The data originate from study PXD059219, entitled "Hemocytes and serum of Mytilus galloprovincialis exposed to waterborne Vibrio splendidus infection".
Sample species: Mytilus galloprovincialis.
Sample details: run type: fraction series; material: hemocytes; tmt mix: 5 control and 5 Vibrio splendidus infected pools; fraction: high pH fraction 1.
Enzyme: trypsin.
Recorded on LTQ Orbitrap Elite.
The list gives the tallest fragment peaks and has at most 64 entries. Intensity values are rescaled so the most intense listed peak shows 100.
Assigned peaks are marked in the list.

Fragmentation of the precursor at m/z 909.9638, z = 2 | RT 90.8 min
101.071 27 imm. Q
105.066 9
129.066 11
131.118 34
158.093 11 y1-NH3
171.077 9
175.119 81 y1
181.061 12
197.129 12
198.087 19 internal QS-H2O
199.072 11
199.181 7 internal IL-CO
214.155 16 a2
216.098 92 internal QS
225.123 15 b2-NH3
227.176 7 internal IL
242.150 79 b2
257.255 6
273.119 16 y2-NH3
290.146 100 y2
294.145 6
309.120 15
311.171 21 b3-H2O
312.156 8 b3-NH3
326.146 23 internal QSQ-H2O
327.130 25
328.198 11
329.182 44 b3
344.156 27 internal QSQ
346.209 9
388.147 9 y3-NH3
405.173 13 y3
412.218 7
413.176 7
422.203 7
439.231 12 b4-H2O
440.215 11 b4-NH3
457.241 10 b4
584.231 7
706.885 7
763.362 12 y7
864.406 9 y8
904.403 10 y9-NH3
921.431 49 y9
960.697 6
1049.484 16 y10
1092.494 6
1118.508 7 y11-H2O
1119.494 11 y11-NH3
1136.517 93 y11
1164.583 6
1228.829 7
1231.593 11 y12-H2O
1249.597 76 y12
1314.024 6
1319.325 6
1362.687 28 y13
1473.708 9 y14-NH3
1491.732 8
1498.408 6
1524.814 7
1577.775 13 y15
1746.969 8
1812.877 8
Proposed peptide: IQSQILSQGTGSTIDDR (confident)
Modified residues: none
Molecular formula: C74H127N23O30
Monoisotopic mass: 1817.9119 Da
Precursor error: +0.6 ppm
Matched intensity: 78%
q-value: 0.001
From protein: Alanine--tRNA ligase (MGAL_10B044432, A0A8B6C9A5)
Species: Mytilus galloprovincialis
Observed mass: 1817.913 Da
Stretches of unproven order: I1-Q2, G11-I14